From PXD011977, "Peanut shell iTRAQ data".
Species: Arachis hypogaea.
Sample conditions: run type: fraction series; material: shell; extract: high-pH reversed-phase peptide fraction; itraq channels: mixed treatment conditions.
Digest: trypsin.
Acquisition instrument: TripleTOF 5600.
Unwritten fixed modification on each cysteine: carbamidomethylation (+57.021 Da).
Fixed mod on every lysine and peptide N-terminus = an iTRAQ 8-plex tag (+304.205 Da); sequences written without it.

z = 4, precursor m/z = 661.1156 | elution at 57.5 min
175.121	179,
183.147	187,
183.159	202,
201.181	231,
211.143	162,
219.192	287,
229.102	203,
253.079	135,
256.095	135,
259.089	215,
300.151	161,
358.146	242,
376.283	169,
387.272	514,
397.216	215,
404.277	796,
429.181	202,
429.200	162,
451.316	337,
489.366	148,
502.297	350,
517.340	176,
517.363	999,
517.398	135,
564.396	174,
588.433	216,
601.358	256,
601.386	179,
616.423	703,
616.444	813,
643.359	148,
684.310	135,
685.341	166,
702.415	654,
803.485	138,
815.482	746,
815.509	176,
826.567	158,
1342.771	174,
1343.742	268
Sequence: VLVPIADGTEPMEAVITVDVLR 90%
Modified residues: only the fixed ones | Formula: C111[13C]7H201N28[15N]O36S | Theoretical neutral mass: 2640.4715 Da | Precursor error: -14.4 ppm | Intensity explained: 52% | Cleavages seen: 10 of 21 | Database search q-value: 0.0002
Labelled peaks:
175.12	y1
183.15	internal-PI-CO
211.14	internal-PI
229.10	internal-PM
376.28	a1
387.27	y3
404.28	b1
429.18	internal-PMEA
489.37	a2
502.30	y4
517.36	b2
588.43	a3
601.36	y5
616.42	b3
702.42	y6
815.51	y7
826.57	b5